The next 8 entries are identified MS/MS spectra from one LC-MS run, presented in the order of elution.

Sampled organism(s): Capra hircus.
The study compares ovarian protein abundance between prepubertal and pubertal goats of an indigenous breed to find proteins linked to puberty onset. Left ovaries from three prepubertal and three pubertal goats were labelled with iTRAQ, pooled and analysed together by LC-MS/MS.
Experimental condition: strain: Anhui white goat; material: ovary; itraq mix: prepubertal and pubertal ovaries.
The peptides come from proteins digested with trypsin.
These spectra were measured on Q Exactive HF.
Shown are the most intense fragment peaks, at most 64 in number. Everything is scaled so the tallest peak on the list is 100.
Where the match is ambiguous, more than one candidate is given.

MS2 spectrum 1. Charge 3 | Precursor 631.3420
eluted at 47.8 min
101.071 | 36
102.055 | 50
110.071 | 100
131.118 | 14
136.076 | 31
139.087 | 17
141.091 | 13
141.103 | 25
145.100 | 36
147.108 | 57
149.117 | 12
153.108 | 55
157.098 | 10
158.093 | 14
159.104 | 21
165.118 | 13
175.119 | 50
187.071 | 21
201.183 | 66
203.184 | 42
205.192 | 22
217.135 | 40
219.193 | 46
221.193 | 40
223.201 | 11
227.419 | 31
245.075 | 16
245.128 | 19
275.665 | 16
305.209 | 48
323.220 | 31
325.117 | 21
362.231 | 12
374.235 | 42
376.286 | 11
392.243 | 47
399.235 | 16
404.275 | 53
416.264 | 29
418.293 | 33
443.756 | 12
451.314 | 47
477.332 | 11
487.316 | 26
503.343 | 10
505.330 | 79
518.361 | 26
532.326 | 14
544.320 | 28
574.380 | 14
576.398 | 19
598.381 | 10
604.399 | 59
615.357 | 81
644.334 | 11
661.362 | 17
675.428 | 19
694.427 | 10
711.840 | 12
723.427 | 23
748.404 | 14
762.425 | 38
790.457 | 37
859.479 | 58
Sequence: (itraq8)-SLVADENPFAQGALR
Match probability: 0.99
Explained intensity: 36%
Neutral mass: 1891.004 Da
Residues whose order the peaks leave open: E6-N7, G12-L14
Labelled peaks:
101.071 | 36 immonium Q
102.055 | 50 immonium E
110.071 | 100 n/a
131.118 | 14 n/a
136.076 | 31 n/a
139.087 | 17 n/a
141.091 | 13 n/a
141.103 | 25 n/a
145.100 | 36 n/a
147.108 | 57 n/a
149.117 | 12 n/a
153.108 | 55 n/a
157.098 | 10 n/a
158.093 | 14 y1-NH3
159.104 | 21 n/a
165.118 | 13 n/a
175.119 | 50 y1
187.071 | 21 n/a
201.183 | 66 n/a
203.184 | 42 n/a
205.192 | 22 n/a
217.135 | 40 n/a
219.193 | 46 n/a
221.193 | 40 n/a
223.201 | 11 n/a
227.419 | 31 n/a
245.075 | 16 n/a
245.128 | 19 n/a
275.665 | 16 n/a
305.209 | 48 n/a
323.220 | 31 n/a
325.117 | 21 n/a
362.231 | 12 n/a
374.235 | 42 n/a
376.286 | 11 n/a
392.243 | 47 b1
399.235 | 16 y4-NH3
404.275 | 53 n/a
416.264 | 29 y4
418.293 | 33 n/a
443.756 | 12 n/a
451.314 | 47 n/a
477.332 | 11 a2
487.316 | 26 b2-H2O
503.343 | 10 n/a
505.330 | 79 b2
518.361 | 26 n/a
532.326 | 14 n/a
544.320 | 28 y5
574.380 | 14 n/a
576.398 | 19 a3
598.381 | 10 n/a
604.399 | 59 b3
615.357 | 81 y6
644.334 | 11 n/a
661.362 | 17 n/a
675.428 | 19 b4
694.427 | 10 n/a
711.840 | 12 n/a
723.427 | 23 n/a
748.404 | 14 n/a
762.425 | 38 y7
790.457 | 37 b5
859.479 | 58 y8

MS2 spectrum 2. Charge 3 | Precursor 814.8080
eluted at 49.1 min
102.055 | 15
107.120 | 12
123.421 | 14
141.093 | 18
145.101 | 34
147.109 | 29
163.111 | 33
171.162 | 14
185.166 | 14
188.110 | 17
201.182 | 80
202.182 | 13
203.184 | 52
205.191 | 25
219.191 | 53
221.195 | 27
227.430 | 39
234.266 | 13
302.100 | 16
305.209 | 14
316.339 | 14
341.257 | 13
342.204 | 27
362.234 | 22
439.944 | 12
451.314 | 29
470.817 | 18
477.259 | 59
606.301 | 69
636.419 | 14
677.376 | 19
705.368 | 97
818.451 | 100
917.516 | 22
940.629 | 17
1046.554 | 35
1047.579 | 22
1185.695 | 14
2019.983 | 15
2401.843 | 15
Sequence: (itraq8)-GDEVIVELVEN(deam)GK(itraq8)K(itraq8)
Match probability: 0.90
Explained intensity: 44%
Neutral mass: 2441.402 Da
Residues whose order the peaks leave open: L8-N11, G12-K13
Labelled peaks:
102.055 | 15 immonium E
107.120 | 12 n/a
123.421 | 14 n/a
141.093 | 18 n/a
145.101 | 34 n/a
147.109 | 29 n/a
163.111 | 33 n/a
171.162 | 14 n/a
185.166 | 14 n/a
188.110 | 17 n/a
201.182 | 80 n/a
202.182 | 13 n/a
203.184 | 52 n/a
205.191 | 25 n/a
219.191 | 53 n/a
221.195 | 27 n/a
227.430 | 39 n/a
234.266 | 13 n/a
302.100 | 16 n/a
305.209 | 14 tag ion
316.339 | 14 n/a
341.257 | 13 n/a
342.204 | 27 n/a
362.234 | 22 b1
439.944 | 12 n/a
451.314 | 29 y1
470.817 | 18 y3^2+
477.259 | 59 b2
606.301 | 69 b3
636.419 | 14 n/a
677.376 | 19 a4
705.368 | 97 b4
818.451 | 100 b5
917.516 | 22 b6
940.629 | 17 y3
1046.554 | 35 b7
1047.579 | 22 n/a
1185.695 | 14 n/a
2019.983 | 15 n/a
2401.843 | 15 n/a

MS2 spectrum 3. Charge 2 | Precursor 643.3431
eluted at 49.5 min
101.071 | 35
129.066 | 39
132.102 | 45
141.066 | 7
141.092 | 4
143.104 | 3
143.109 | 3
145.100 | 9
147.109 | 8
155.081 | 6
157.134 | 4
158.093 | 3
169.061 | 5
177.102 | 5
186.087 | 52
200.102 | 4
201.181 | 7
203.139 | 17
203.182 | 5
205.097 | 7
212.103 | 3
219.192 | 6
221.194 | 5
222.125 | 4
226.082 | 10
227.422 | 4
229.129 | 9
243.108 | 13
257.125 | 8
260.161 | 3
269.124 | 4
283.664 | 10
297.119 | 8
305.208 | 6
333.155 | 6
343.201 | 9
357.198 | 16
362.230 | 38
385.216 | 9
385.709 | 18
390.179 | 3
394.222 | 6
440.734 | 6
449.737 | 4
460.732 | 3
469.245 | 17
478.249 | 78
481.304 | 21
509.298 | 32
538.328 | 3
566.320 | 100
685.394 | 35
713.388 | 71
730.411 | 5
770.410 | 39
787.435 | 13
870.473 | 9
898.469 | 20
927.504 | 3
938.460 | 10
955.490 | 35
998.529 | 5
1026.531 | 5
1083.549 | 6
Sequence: (itraq8)-GFGFGQGAGAL
Match probability: 0.99
Explained intensity: 67%
Source protein: Cysteine and glycine-rich protein 1 (CSRP1, A0A452FF32)
Protein positions: 179-189
Neutral mass: 1284.672 Da
Residues whose order the peaks leave open: none
Labelled peaks:
101.071 | 35 immonium Q
129.066 | 39 GA internal
132.102 | 45 y1
141.066 | 7 n/a
141.092 | 4 n/a
143.104 | 3 n/a
143.109 | 3 n/a
145.100 | 9 n/a
147.109 | 8 n/a
155.081 | 6 n/a
157.134 | 4 n/a
158.093 | 3 GQ-CO internal
169.061 | 5 n/a
177.102 | 5 FG-CO internal
186.087 | 52 GQ internal
200.102 | 4 AGA internal
201.181 | 7 n/a
203.139 | 17 y2
203.182 | 5 n/a
205.097 | 7 FG internal
212.103 | 3 n/a
219.192 | 6 n/a
221.194 | 5 n/a
222.125 | 4 n/a
226.082 | 10 n/a
227.422 | 4 n/a
229.129 | 9 n/a
243.108 | 13 GQG internal
257.125 | 8 QGA internal
260.161 | 3 y3
269.124 | 4 n/a
283.664 | 10 n/a
297.119 | 8 n/a
305.208 | 6 n/a
333.155 | 6 FGQ internal
343.201 | 9 n/a
357.198 | 16 n/a
362.230 | 38 b1
385.216 | 9 n/a
385.709 | 18 n/a
390.179 | 3 n/a
394.222 | 6 n/a
440.734 | 6 n/a
449.737 | 4 n/a
460.732 | 3 n/a
469.245 | 17 n/a
478.249 | 78 n/a
481.304 | 21 a2
509.298 | 32 b2
538.328 | 3 a3
566.320 | 100 b3
685.394 | 35 a4
713.388 | 71 b4
730.411 | 5 n/a
770.410 | 39 b5
787.435 | 13 n/a
870.473 | 9 a6
898.469 | 20 b6
927.504 | 3 n/a
938.460 | 10 b7-NH3
955.490 | 35 b7
998.529 | 5 a8
1026.531 | 5 b8
1083.549 | 6 b9

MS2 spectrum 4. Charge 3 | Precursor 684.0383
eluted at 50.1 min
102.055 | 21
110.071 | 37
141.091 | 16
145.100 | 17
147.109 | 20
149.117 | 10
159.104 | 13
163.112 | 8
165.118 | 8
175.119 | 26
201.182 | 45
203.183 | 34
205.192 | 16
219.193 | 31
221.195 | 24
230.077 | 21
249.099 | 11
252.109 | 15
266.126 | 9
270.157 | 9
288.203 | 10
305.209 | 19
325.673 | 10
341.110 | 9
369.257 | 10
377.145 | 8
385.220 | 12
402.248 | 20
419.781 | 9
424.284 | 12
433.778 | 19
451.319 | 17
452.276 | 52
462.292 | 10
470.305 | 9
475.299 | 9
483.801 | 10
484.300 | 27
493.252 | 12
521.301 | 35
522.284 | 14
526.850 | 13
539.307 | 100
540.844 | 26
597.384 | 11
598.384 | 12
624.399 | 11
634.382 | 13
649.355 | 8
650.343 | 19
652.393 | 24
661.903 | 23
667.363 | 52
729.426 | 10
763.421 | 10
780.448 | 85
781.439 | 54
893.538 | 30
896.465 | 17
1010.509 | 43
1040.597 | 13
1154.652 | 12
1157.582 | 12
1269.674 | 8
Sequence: (itraq8)-FSLEN(deam)NFLLQHNIR
Match probability: 0.95
Explained intensity: 62%
Neutral mass: 2049.093 Da
Residues whose order the peaks leave open: none
Labelled peaks:
102.055 | 21 immonium E
110.071 | 37 immonium H
141.091 | 16 n/a
145.100 | 17 n/a
147.109 | 20 n/a
149.117 | 10 n/a
159.104 | 13 n/a
163.112 | 8 n/a
165.118 | 8 n/a
175.119 | 26 y1
201.182 | 45 n/a
203.183 | 34 n/a
205.192 | 16 n/a
219.193 | 31 n/a
221.195 | 24 n/a
230.077 | 21 N(deam)N internal
249.099 | 11 n/a
252.109 | 15 HN internal
266.126 | 9 QH internal
270.157 | 9 y4^2+
288.203 | 10 y2
305.209 | 19 n/a
325.673 | 10 y5-NH3^2+
341.110 | 9 n/a
369.257 | 10 n/a
377.145 | 8 N(deam)NF internal
385.220 | 12 y3-NH3
402.248 | 20 y3
419.781 | 9 n/a
424.284 | 12 a1
433.778 | 19 n/a
451.319 | 17 n/a
452.276 | 52 b1
462.292 | 10 n/a
470.305 | 9 n/a
475.299 | 9 n/a
483.801 | 10 n/a
484.300 | 27 n/a
493.252 | 12 LQHN internal
521.301 | 35 b2-H2O
522.284 | 14 y4-NH3
526.850 | 13 n/a
539.307 | 100 b2
540.844 | 26 n/a
597.384 | 11 n/a
598.384 | 12 n/a
624.399 | 11 a3
634.382 | 13 b3-H2O
649.355 | 8 n/a
650.343 | 19 y5-NH3
652.393 | 24 b3
661.903 | 23 n/a
667.363 | 52 y5
729.426 | 10 n/a
763.421 | 10 b4-H2O
780.448 | 85 y6
781.439 | 54 b4
893.538 | 30 y7
896.465 | 17 b5
1010.509 | 43 b6
1040.597 | 13 y8
1154.652 | 12 y9
1157.582 | 12 b7
1269.674 | 8 y10

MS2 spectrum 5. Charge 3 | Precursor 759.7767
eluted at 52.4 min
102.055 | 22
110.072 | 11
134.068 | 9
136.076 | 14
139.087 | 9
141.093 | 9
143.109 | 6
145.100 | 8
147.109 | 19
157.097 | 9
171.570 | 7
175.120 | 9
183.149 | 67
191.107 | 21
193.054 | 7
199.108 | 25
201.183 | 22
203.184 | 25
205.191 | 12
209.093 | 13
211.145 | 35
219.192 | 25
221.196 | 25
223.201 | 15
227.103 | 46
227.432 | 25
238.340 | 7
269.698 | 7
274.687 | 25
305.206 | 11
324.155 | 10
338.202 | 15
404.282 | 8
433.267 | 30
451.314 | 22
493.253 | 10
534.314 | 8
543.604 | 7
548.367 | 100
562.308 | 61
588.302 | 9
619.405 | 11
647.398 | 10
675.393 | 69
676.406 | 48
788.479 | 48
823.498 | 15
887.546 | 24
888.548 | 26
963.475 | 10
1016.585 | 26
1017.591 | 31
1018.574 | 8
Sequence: (itraq8)-QEILVEPEPLFGAPK(itraq8) via the M+2 peak
Match probability: 0.99
Explained intensity: 47%
Source protein: UBX domain-containing protein 7 (UBXN7, A0A452DSV5)
Protein positions: 85-99
Neutral mass: 2276.308 Da (M+2 peak)
Residues whose order the peaks leave open: P7-L10, F11-G12
Labelled peaks:
102.055 | 22 immonium E
110.072 | 11 n/a
134.068 | 9 n/a
136.076 | 14 n/a
139.087 | 9 n/a
141.093 | 9 n/a
143.109 | 6 n/a
145.100 | 8 n/a
147.109 | 19 n/a
157.097 | 9 n/a
171.570 | 7 n/a
175.120 | 9 n/a
183.149 | 67 n/a
191.107 | 21 n/a
193.054 | 7 n/a
199.108 | 25 n/a
201.183 | 22 n/a
203.184 | 25 n/a
205.191 | 12 n/a
209.093 | 13 n/a
211.145 | 35 n/a
219.192 | 25 n/a
221.196 | 25 n/a
223.201 | 15 n/a
227.103 | 46 n/a
227.432 | 25 n/a
238.340 | 7 n/a
269.698 | 7 n/a
274.687 | 25 y2^2+
305.206 | 11 n/a
324.155 | 10 PEP internal
338.202 | 15 n/a
404.282 | 8 n/a
433.267 | 30 b1
451.314 | 22 y1
493.253 | 10 n/a
534.314 | 8 a2
543.604 | 7 n/a
548.367 | 100 y2
562.308 | 61 b2
588.302 | 9 n/a
619.405 | 11 y3
647.398 | 10 a3
675.393 | 69 b3
676.406 | 48 n/a
788.479 | 48 b4
823.498 | 15 y5
887.546 | 24 b5
888.548 | 26 b5 M+1
963.475 | 10 n/a
1016.585 | 26 b6
1017.591 | 31 b6 M+1
1018.574 | 8 n/a

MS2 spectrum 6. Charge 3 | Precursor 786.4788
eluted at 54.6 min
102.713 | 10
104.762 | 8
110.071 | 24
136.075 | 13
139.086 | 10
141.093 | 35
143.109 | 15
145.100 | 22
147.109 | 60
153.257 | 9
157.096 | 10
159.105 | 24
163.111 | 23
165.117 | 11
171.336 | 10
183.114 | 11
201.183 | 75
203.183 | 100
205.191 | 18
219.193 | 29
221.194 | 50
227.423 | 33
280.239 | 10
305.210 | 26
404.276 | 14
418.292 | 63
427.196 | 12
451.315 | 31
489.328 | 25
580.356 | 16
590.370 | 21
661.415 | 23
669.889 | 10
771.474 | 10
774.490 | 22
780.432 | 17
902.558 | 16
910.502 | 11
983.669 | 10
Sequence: (itraq8)-LATALQK(itraq8)LEEAEK(itraq8) via the M+1 peak
Match probability: 0.99
Explained intensity: 28%
Neutral mass: 2356.415 Da (M+1 peak)
Residues whose order the peaks leave open: K7-E9, E10-A11
Labelled peaks:
102.713 | 10 n/a
104.762 | 8 n/a
110.071 | 24 n/a
136.075 | 13 n/a
139.086 | 10 n/a
141.093 | 35 n/a
143.109 | 15 n/a
145.100 | 22 n/a
147.109 | 60 n/a
153.257 | 9 n/a
157.096 | 10 n/a
159.105 | 24 n/a
163.111 | 23 n/a
165.117 | 11 n/a
171.336 | 10 n/a
183.114 | 11 n/a
201.183 | 75 n/a
203.183 | 100 n/a
205.191 | 18 n/a
219.193 | 29 n/a
221.194 | 50 n/a
227.423 | 33 n/a
280.239 | 10 n/a
305.210 | 26 tag ion
404.276 | 14 n/a
418.292 | 63 b1
427.196 | 12 n/a
451.315 | 31 y1
489.328 | 25 b2
580.356 | 16 y2
590.370 | 21 b3
661.415 | 23 b4
669.889 | 10 n/a
771.474 | 10 n/a
774.490 | 22 b5
780.432 | 17 y4
902.558 | 16 b6
910.502 | 11 n/a
983.669 | 10 n/a

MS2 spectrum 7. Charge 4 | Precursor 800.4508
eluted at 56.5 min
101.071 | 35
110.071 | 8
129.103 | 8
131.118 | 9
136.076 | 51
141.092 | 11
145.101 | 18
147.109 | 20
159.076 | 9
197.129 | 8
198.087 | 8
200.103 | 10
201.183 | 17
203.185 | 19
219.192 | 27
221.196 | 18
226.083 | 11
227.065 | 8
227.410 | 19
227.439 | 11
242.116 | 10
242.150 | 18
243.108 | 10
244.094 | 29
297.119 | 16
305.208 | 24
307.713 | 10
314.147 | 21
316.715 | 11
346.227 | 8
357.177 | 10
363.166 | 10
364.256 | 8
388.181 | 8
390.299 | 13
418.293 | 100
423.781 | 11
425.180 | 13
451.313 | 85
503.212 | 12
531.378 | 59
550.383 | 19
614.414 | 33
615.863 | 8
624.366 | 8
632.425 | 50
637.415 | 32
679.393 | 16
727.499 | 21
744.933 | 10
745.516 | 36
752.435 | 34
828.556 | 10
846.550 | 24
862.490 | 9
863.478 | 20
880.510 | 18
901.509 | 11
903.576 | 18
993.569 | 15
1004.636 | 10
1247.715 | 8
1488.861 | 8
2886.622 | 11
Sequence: (itraq8)-IITITGTQDQIQNAQYLLQN(deam)SVK(itraq8)
Match probability: 0.85
Not ruled out: (itraq8)-LITITGTQDQIQNAQYLLQN(deam)SVK(itraq8) (0.15)
The sequence fits with Ile and with Leu.
Explained intensity: 69%
Neutral mass: 3197.774 Da
Residues whose order the peaks leave open: Q8-D9, Q10-I11, Q12-L17
Labelled peaks (first sequence):
101.071 | 35 immonium Q
110.071 | 8 n/a
129.103 | 8 n/a
131.118 | 9 n/a
136.076 | 51 immonium Y
141.092 | 11 n/a
145.101 | 18 n/a
147.109 | 20 n/a
159.076 | 9 TG internal
197.129 | 8 n/a
198.087 | 8 n/a
200.103 | 10 AQ internal
201.183 | 17 n/a
203.185 | 19 n/a
219.192 | 27 n/a
221.196 | 18 n/a
226.083 | 11 n/a
227.065 | 8 n/a
227.410 | 19 n/a
227.439 | 11 n/a
242.116 | 10 n/a
242.150 | 18 QI internal
243.108 | 10 QN internal
244.094 | 29 QD internal
297.119 | 16 n/a
305.208 | 24 tag ion
307.713 | 10 n/a
314.147 | 21 QNA internal
316.715 | 11 n/a
346.227 | 8 n/a
357.177 | 10 DQI internal
363.166 | 10 AQY internal
364.256 | 8 n/a
388.181 | 8 TGTQ internal
390.299 | 13 a1
418.293 | 100 b1
423.781 | 11 n/a
425.180 | 13 n/a
451.313 | 85 y1
503.212 | 12 n/a
531.378 | 59 b2
550.383 | 19 y2
614.414 | 33 b3-H2O
615.863 | 8 n/a
624.366 | 8 n/a
632.425 | 50 b3
637.415 | 32 y3
679.393 | 16 n/a
727.499 | 21 b4-H2O
744.933 | 10 n/a
745.516 | 36 b4
752.435 | 34 y4
828.556 | 10 b5-H2O
846.550 | 24 b5
862.490 | 9 y5-H2O
863.478 | 20 y5-NH3
880.510 | 18 y5
901.509 | 11 n/a
903.576 | 18 b6
993.569 | 15 y6
1004.636 | 10 b7
1247.715 | 8 b9
1488.861 | 8 b11
2886.622 | 11 n/a

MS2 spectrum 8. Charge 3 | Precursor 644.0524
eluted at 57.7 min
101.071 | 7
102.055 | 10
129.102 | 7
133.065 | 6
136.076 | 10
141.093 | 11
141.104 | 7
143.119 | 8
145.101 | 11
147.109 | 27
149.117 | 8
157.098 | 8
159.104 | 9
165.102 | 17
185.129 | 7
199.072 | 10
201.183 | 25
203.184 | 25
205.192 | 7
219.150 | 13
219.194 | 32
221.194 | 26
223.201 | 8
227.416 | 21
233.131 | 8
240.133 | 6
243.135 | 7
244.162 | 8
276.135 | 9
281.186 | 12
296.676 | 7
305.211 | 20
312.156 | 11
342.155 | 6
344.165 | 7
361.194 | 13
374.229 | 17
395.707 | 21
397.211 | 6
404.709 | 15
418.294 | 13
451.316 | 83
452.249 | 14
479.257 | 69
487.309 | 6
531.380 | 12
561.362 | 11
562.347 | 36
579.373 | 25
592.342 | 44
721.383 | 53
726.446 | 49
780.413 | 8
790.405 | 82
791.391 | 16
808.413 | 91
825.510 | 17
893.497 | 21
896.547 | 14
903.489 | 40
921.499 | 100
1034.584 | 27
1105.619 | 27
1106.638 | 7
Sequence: (itraq8)-C(pam)IESLIAVFQK(itraq8)
Match probability: 0.90
Explained intensity: 63%
Source protein: S100 calcium binding protein A11 (S100A11, A0A8C2NG54)
Protein positions: 49-59
Neutral mass: 1929.135 Da
Residues whose order the peaks leave open: none
Labelled peaks:
101.071 | 7 immonium Q
102.055 | 10 immonium E
129.102 | 7 n/a
133.065 | 6 n/a
136.076 | 10 n/a
141.093 | 11 n/a
141.104 | 7 n/a
143.119 | 8 n/a
145.101 | 11 n/a
147.109 | 27 n/a
149.117 | 8 n/a
157.098 | 8 n/a
159.104 | 9 n/a
165.102 | 17 n/a
185.129 | 7 IA internal
199.072 | 10 n/a
201.183 | 25 n/a
203.184 | 25 n/a
205.192 | 7 n/a
219.150 | 13 n/a
219.194 | 32 n/a
221.194 | 26 n/a
223.201 | 8 n/a
227.416 | 21 n/a
233.131 | 8 n/a
240.133 | 6 n/a
243.135 | 7 IE internal
244.162 | 8 n/a
276.135 | 9 FQ internal
281.186 | 12 n/a
296.676 | 7 n/a
305.211 | 20 tag ion
312.156 | 11 n/a
342.155 | 6 n/a
344.165 | 7 n/a
361.194 | 13 n/a
374.229 | 17 n/a
395.707 | 21 n/a
397.211 | 6 n/a
404.709 | 15 n/a
418.294 | 13 n/a
451.316 | 83 y1
452.249 | 14 n/a
479.257 | 69 b1
487.309 | 6 n/a
531.380 | 12 n/a
561.362 | 11 y2-H2O
562.347 | 36 y2-NH3
579.373 | 25 y2
592.342 | 44 b2
721.383 | 53 b3
726.446 | 49 y3
780.413 | 8 n/a
790.405 | 82 b4-H2O
791.391 | 16 n/a
808.413 | 91 b4
825.510 | 17 y4
893.497 | 21 a5
896.547 | 14 y5
903.489 | 40 b5-H2O
921.499 | 100 b5
1034.584 | 27 b6
1105.619 | 27 b7
1106.638 | 7 n/a